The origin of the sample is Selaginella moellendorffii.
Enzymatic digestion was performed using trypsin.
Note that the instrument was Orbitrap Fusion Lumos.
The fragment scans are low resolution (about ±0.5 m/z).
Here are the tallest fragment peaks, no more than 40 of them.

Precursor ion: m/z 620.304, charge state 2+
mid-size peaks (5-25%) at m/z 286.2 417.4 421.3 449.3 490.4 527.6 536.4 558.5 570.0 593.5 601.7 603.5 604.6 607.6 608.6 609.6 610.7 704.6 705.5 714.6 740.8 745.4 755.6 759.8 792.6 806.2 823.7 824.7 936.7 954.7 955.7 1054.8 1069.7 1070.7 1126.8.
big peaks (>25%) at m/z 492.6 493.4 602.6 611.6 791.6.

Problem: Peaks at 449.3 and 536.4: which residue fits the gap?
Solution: For a gap of 87.1, the match is serine (S), with residue mass 87.0.

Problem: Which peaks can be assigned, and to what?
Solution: 417.4 (y3 +LER); 603.5 (y4 +W); 704.6 (y5 +T); 791.6 (y6 +S); 954.7 (y7 +Y); 1069.7 (y8 +D); 1126.8 (y9 +G); 286.2 (b3 +LGD); 449.3 (b4 +Y); 536.4 (b5 +S); 421.3 (a4); 611.6 (precursor-H2O++); 604.6 (y4 iso1); 705.5 (y5 iso1); 792.6 (y6 iso1); 955.7 (y7 iso1); 1070.7 (y8 iso1)

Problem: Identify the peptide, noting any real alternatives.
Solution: LGDYSTWLER
P(correct): 99%
Other contenders: n/a

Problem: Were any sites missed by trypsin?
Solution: No missed cleavages.